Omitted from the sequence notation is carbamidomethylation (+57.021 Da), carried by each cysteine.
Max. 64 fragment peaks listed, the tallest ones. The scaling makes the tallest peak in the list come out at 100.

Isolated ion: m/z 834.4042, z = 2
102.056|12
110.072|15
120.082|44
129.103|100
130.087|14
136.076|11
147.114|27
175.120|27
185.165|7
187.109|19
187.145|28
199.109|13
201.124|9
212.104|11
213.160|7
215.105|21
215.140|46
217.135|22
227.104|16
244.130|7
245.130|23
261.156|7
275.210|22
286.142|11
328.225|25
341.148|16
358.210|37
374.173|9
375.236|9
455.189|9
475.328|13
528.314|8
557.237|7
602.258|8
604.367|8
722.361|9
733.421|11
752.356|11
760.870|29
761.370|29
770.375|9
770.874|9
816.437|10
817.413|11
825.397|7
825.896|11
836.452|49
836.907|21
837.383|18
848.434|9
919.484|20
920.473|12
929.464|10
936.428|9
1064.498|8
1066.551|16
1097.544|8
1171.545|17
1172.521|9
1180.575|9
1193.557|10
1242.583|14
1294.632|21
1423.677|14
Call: FPENNFADEESLKK
Match probability: 0.99
Molecular formula: C74H110N18O26
Share of listed intensity explained: 47%
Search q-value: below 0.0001
Species: Candida albicans
Order taken from the database: S11-L12
Fragment assignments:
  102.056 immonium E
  120.082 immonium F
  129.103 y1-H2O+
  130.087 y1-NH3+
  147.114 y1+
  217.135 a2+
  245.130 b2+
  275.210 y2+
  341.148 int(PEN)
  374.173 b3+
  455.189 int(PENN)
  475.328 y4+
  602.258 b5+
  604.367 y5+
  733.421 y6+
  752.356 y13-NH3++
  760.870 y13++
  761.370 y13++ 13C
  825.397 p-H2O++
  825.896 p-NH3++
  848.434 y7+
  919.484 y8+
  1066.551 y9+
  1180.575 y10+
  1294.632 y11+
  1423.677 y12+

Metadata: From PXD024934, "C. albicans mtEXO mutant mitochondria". Organism of origin: Candida albicans. The sample: material: isolated mitochondria; extract: FASP trypsin digest. Digestion: trypsin. The instrument was LTQ Orbitrap Elite, and the fragmentation method was HCD.